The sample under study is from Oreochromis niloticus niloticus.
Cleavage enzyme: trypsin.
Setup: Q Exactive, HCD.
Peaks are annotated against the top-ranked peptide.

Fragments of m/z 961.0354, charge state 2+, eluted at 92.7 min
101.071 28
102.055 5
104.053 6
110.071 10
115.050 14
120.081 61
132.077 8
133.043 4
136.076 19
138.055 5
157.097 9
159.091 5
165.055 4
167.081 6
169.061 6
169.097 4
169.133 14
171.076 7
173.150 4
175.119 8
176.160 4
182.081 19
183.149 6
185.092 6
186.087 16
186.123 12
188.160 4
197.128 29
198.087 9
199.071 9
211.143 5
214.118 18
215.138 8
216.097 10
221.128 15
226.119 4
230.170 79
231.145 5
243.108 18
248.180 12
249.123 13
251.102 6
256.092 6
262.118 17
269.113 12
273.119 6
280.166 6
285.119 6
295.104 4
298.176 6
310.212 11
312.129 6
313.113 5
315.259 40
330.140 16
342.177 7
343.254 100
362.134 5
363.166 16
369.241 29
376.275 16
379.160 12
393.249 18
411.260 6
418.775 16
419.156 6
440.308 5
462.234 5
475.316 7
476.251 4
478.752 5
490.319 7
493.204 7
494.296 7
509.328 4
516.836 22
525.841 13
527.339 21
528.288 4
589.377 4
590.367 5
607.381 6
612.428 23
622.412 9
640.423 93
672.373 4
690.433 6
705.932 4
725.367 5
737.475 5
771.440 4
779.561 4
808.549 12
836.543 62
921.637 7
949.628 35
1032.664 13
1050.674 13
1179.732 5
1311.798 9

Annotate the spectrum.
101.07 (Imm-Q), 115.05 (internal GG), 120.08 (Imm-F), 136.08 (Imm-Y), 157.10 (internal VG), 167.08 (internal PS-H2O), 169.13 (internal PV-CO), 182.08 (y(1)), 183.15 (internal LP-CO), 185.09 (internal PS), 186.09 (internal GQ), 186.12 (internal NV-CO), 197.13 (internal PV), 198.09 (internal QS-H2O), 211.14 (internal LP), 214.12 (internal NV), 215.14 (internal IT), 216.10 (internal QS), 221.13 (internal TF-CO), 230.17 (intact tag), 243.11 (internal GGQ), 249.12 (internal TF), 251.10 (y(2)-H2O), 262.12 (internal FN), 269.11 (y(2)), 273.12 (internal GQS), 280.17 (internal PSL-H2O), 298.18 (internal PSL), 310.21 (internal LPV), 315.26 (a(1)), 330.14 (internal GGQS), 342.18 (internal VGGQ), 343.25 (b(1)), 363.17 (internal TFN), 379.16 (y(3)-H2O), 411.26 (internal PVIT), 440.31 (b(2)), 462.23 (internal TFNV), 476.25 (internal ITFN), 493.20 (y(5)-H2O), 494.30 (internal PSLPV), 509.33 (b(3)-H2O), 527.34 (b(3)), 607.38 (internal PSLPVI), 612.43 (a(4)), 622.41 (b(4)-H2O), 640.42 (b(4)), 672.37 (internal PVITFN), 737.48 (b(5)), 808.55 (a(6)), 836.54 (b(6)), 921.64 (a(7)), 949.63 (b(7)), 1032.66 (b(8)-H2O), 1050.67 (b(8)), 1179.73 (b(9)-H2O), 1311.80 (b(10))

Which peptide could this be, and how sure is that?
  (tmt)-IPSLPVITFNVGGQSY, probability 99%

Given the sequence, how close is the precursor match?
The calculated value is m/z 961.0353, and the resulting error is +0.2 ppm.

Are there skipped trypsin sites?
Zero missed sites.

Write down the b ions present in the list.
b1, b2, b3, b4, b5, b6, b7, b8 and b10.

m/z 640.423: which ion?
Assignment for m/z 640.423: b(4), i.e. the first 4 residues (IPSL), charge 1+.